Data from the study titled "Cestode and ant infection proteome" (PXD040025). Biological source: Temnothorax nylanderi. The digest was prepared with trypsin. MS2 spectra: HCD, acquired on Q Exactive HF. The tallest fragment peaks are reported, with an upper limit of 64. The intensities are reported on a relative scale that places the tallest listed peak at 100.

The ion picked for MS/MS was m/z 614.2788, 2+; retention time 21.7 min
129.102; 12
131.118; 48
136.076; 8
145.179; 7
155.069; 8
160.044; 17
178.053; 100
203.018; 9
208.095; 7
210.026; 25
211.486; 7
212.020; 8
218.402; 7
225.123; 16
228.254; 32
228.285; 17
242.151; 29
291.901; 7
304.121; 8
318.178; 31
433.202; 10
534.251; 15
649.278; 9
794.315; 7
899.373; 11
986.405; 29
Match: LQSSYDTD[Carbamidomethyl]NK
Certainty: long shot, 35%
Neutral mass: 1226.543 Da
Ion assignments: 129.102 -> y1-H2O, 136.076 -> immonium Y, 225.123 -> b2-NH3, 242.151 -> b2, 433.202 -> y3, 534.251 -> y4, 649.278 -> y5, 899.373 -> y7, 986.405 -> y8